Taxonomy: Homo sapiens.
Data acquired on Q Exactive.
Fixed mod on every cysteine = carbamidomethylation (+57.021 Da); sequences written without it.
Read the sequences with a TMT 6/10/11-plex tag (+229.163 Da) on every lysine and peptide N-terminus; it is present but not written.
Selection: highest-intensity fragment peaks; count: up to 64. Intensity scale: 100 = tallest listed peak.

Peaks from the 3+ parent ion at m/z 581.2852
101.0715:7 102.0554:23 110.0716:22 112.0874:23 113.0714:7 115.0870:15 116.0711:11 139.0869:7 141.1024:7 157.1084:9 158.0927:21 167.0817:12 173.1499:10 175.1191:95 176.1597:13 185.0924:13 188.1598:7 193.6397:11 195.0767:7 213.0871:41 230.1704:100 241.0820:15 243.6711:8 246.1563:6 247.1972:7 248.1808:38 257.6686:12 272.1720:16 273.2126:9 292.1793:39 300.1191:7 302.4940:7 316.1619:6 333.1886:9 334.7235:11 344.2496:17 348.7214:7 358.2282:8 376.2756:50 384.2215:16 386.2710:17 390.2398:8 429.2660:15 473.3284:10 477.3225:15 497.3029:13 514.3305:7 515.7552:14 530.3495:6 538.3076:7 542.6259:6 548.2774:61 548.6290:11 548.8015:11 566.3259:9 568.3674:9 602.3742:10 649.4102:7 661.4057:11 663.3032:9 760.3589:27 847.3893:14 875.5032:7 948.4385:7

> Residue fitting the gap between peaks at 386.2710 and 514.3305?
Peak-to-peak difference 128.0595; matches glutamine (Q), residue mass 128.0586.

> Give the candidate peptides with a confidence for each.
* RQS[Phospho]LTSPDSQSAR - firm

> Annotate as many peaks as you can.
tag ion 230.1704, y1 175.1191, y5 548.2774, b3-H3PO4²⁺ 292.1793, y7 760.3589, immonium R-NH3 112.0874, y1-NH3 158.0927, b1 386.2710, y8 847.3893, b2-NH3 497.3029, b2²⁺ 257.6686, b8-H3PO4²⁺ 548.8015, p-H3PO4³⁺ 548.6290, b1²⁺ 193.6397, y6 663.3032, y1-H2O 157.1084, y3 333.1886, b4-H3PO4²⁺ 348.7214, y9 948.4385, SPD internal 300.1191, b2 514.3305, immonium Q 101.0715, y2 246.1563, y3-NH3 316.1619

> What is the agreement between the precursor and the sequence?
The calculated m/z is 581.2859, so the error is -1.2 ppm.

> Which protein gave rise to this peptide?
Probable E3 ubiquitin-protein ligase HERC1 (HERC1, Q15751), residues 2718 to 2730.

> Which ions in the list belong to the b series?
b1 and b2.

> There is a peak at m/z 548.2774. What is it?
The ion observed at m/z 548.2774 is y5. It represents the last 5 residues (SQSAR), charge 1+.